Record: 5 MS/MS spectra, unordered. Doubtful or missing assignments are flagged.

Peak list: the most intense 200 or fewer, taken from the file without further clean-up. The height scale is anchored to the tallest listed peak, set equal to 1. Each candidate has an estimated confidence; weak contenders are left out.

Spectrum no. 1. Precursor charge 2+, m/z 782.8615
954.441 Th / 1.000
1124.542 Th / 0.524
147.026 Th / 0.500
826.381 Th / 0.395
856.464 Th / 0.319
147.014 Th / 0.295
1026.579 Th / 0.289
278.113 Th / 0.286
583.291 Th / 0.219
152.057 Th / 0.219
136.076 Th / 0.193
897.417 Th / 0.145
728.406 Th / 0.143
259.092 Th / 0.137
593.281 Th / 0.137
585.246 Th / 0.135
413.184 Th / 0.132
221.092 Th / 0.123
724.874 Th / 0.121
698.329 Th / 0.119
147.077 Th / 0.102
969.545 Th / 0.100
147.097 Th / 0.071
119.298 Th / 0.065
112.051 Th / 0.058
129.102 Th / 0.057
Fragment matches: 147.077 is y1, 585.246 is y4, 698.329 is y5, 826.381 is y7, 897.417 is y8, 954.441 is y9, 1124.542 is y11, 221.092 is b2, 278.113 is b3, 728.406 is y7-H3PO4, 856.464 is y9-H3PO4, 969.545 is y10-H3PO4, 1026.579 is y11-H3PO4, 136.076 is immonium Y
Best match: GYGYGLGAGALTRT[Phospho]Q (0.50) or GYGYGLGAGALT[Phospho]RTQ (0.45)
Localization is not certain.

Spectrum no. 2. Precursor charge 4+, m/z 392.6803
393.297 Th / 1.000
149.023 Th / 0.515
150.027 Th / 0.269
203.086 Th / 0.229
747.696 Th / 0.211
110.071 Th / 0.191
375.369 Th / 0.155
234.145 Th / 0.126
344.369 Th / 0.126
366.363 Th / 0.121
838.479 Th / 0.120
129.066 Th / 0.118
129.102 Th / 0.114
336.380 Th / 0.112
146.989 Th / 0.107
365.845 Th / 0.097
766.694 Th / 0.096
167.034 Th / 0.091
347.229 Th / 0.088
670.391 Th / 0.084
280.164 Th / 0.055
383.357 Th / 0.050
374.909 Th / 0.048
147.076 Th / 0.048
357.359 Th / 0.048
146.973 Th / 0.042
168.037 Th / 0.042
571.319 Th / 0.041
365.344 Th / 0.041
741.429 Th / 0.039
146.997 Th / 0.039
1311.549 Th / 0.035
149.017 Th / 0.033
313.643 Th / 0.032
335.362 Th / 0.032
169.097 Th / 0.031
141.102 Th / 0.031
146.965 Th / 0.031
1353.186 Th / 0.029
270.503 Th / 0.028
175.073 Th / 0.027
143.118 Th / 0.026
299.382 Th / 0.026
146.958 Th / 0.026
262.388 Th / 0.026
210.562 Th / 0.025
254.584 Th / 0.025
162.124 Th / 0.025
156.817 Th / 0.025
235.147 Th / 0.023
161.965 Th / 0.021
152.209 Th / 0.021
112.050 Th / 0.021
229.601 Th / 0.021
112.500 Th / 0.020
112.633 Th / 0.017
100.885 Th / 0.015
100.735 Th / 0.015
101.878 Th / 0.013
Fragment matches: 234.145 is y2, 347.229 is y3, 571.319 is y5, 670.391 is y6, 741.429 is y7, 838.479 is y8, 280.164 is y8^3+, 175.073 is b2, 129.102 is y1-H2O, 147.076 is a2, 110.071 is immonium H, 235.147 is y2 isotope
Best match: SSS[Phospho]NHHPAVSHLSK (0.75) or S[Phospho]SSNHHPAVSHLSK (0.10) or SS[Phospho]SNHHPAVSHLSK (0.10)
Localization is not certain.

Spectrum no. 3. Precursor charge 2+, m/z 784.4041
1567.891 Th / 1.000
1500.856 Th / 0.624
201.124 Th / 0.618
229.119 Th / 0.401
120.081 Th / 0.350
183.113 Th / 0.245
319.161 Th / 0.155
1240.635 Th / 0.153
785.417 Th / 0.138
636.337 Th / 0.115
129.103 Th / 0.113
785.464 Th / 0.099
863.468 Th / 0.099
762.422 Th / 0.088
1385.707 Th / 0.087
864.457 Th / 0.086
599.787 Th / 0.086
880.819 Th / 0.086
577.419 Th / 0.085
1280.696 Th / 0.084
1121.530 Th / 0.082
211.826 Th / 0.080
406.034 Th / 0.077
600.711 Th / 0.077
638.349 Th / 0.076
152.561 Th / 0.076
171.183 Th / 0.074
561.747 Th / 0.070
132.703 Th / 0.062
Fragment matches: 319.161 is y3, 636.337 is y6, 863.468 is y8, 1240.635 is y11, 229.119 is b2, 129.103 is y1-H2O, 201.124 is a2, 120.081 is immonium F, 864.457 is y8 isotope
Best match: EVVTEFVQGFLDGK (0.90)

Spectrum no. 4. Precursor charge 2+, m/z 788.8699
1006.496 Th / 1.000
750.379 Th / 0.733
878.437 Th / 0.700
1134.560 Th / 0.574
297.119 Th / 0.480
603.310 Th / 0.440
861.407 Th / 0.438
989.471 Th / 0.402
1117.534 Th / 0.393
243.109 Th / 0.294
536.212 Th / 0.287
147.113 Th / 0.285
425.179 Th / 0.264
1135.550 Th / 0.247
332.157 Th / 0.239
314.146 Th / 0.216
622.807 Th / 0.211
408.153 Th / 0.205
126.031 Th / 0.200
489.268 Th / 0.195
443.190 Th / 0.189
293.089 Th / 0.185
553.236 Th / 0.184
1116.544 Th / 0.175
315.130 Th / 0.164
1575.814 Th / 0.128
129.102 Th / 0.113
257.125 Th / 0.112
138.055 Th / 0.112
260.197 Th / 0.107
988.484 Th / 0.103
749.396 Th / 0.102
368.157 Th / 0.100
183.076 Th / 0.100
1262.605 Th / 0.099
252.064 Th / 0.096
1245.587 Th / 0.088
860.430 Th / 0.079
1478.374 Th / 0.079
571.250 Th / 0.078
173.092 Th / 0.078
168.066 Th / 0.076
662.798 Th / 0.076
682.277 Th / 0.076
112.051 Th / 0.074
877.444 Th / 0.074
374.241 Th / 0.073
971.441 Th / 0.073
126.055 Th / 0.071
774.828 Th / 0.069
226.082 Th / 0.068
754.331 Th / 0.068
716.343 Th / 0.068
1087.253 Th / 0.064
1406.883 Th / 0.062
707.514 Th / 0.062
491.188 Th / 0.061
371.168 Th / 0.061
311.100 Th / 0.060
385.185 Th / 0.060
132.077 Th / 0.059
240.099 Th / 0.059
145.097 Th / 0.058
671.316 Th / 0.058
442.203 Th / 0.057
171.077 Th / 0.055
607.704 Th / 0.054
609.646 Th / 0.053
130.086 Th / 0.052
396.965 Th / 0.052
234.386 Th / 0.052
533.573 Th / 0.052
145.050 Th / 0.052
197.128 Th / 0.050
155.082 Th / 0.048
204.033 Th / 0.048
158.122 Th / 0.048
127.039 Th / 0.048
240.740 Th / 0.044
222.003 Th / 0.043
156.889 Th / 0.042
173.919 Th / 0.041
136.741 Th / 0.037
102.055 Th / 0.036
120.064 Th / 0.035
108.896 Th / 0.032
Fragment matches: 147.113 is y1, 260.197 is y2, 374.241 is y3, 489.268 is y4, 603.310 is y5, 750.379 is y6, 878.437 is y7, 1006.496 is y8, 1134.560 is y9, 1262.605 is y10, 315.130 is b3, 443.190 is b4, 571.250 is b5, 129.102 is y1-H2O, 130.086 is y1-NH3, 861.407 is y7-NH3, 989.471 is y8-NH3, 1117.534 is y9-NH3, 1245.587 is y10-NH3, 183.076 is b2-H2O, 297.119 is b3-H2O, 425.179 is b4-H2O, 553.236 is b5-H2O, 682.277 is b6-NH3, 102.055 is a1, 173.092 is a2, 243.109 is int. NQ, 257.125 is int. QQ, 314.146 is int. ANQ, 371.168 is int. NQQ, 385.185 is int. QQQ, 442.203 is int. ANQQ, 491.188 is int. FNN[Deamidated]N, 1135.550 is y9 isotope
Best match: EANQQQQFNN[Deamidated]NIK (0.90) or EANQQQQFNNN[Deamidated]IK (0.05)
Localization is not certain.

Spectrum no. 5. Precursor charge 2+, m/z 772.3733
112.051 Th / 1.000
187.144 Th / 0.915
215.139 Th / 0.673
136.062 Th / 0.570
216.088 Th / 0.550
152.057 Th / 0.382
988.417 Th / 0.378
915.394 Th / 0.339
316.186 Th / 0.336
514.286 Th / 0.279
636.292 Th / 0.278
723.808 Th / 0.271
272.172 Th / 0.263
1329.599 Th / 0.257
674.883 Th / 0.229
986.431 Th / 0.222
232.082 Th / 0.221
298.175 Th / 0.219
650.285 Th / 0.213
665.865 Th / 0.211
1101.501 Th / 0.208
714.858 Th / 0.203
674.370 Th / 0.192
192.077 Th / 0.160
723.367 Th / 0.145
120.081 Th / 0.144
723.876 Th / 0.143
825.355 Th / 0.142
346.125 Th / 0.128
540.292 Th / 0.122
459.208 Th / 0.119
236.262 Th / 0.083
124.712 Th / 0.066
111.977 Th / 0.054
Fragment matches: 514.286 is y5, 915.394 is y8, 986.431 is y9, 1329.599 is y12, 215.139 is b2, 316.186 is b3, 298.175 is b3-H2O, 187.144 is a2
Best match: TLTIEAPHS[Phospho]PPTLS (0.85)

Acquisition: organism=Exaiptasia diaphana. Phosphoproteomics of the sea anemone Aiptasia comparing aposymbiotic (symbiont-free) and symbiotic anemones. Digestion protease: trypsin. The peak lists were processed by MaxQuant, which moves fragments of known charge to their 1+ m/z.